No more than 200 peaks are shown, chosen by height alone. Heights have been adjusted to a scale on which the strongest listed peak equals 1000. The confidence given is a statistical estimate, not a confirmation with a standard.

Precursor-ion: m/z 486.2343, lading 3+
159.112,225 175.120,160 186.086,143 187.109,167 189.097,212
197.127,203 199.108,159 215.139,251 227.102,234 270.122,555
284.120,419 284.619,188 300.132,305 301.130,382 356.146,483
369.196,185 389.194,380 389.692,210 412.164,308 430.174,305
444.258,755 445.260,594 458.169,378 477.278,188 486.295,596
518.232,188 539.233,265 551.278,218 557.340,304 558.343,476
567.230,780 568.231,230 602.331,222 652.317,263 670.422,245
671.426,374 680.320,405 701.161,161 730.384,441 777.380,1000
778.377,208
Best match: HYEHLPEEFQK, probability 0.99
Modified residues: none
Elemental formula: C67H93N17O20
Theoretical neutral mass: 1455.6783 Da
Matched intensity: 41%
Taxon: Ramazzottius varieornatus
Residues whose order the peaks leave open: H1-Y2, F9-K11
Assignments:
b4^2	284.120
b4^2 isotope	284.619
b2	301.130
int(PEE)	356.146
b6^2	389.194
b6^2 isotope	389.692
b3-H2O	412.164
b3	430.174
b8^2	518.232
y4	551.278
b4	567.230
b4 isotope	568.231
b5	680.320
b6	777.380
b6 isotope	778.377

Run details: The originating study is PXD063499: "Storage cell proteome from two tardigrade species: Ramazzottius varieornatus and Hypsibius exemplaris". Species in the dataset: Ramazzottius varieornatus and Hypsibius exemplaris. Conditions of this sample: material: storage cells; treatment: starved 48 h. Protease: trypsin. How were the spectra acquired? On Orbitrap Exploris 480, using HCD.